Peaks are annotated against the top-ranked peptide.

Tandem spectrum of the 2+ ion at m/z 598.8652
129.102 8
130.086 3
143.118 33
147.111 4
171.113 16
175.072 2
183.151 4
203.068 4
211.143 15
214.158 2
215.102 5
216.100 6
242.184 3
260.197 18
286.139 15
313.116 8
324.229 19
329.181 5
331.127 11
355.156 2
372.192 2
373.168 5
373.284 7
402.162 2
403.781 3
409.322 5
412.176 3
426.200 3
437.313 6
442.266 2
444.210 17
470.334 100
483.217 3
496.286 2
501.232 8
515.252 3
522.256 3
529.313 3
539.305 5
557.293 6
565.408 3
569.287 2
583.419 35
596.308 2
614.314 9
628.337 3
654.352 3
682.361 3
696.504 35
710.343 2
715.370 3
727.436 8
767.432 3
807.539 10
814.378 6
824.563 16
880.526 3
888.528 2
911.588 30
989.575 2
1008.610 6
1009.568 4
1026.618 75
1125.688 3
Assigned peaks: y1 +K = 147.111, y2 +I = 260.197, y3 +L = 373.284, y4 +P = 470.334, y5 +L = 583.419, y6 +L = 696.504, y7 +Q = 824.563, y8 +S = 911.588, y9 +D = 1026.618, y10 +V = 1125.688, b2 +AV = 171.113, b3 +D = 286.139, b4 +S = 373.168, b5 +Q = 501.232, b6 +L = 614.314, y1-H2O = 129.102, y1-NH3 = 130.086, y7-NH3 = 807.539, y9-H2O = 1008.610, b4-H2O = 355.156, b5-H2O = 483.217, b6-H2O = 596.308, a2 = 143.118, int(DS-CO) = 175.072, int(LP-CO) = 183.151, int(DS) = 203.068, int(LP) = 211.143, int(VD) = 215.102, int(SQ) = 216.100, int(DSQ-H2O) = 313.116, int(LLP) = 324.229, int(SQL) = 329.181, int(DSQ) = 331.127, int(LLPL) = 437.313, int(SQLL) = 442.266, int(DSQL) = 444.210
Likeliest peptide: AVDSQLLPLIK
Confidence in the match: near certain, 99%
Mods: none
Elemental formula: C55H97N13O16
Calculated monoisotopic mass: 1195.7176 Da
Precursor error: -1.5 ppm
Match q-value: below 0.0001
Measured neutral mass: 1195.716 Da

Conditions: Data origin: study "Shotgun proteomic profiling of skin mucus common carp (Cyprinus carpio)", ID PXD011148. In terms of species, the sample is from Cyprinus carpio. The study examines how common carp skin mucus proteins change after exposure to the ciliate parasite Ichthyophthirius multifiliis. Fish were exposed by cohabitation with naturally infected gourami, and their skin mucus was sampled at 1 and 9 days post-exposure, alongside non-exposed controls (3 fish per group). Sample details: material: skin mucus; treatment: Ichthyophthirius multifiliis exposure by cohabitation; time: 9 days post-exposure; group: exposed 9 days. The protein sample was treated with trypsin for digestion. Instrument used: TripleTOF 5600.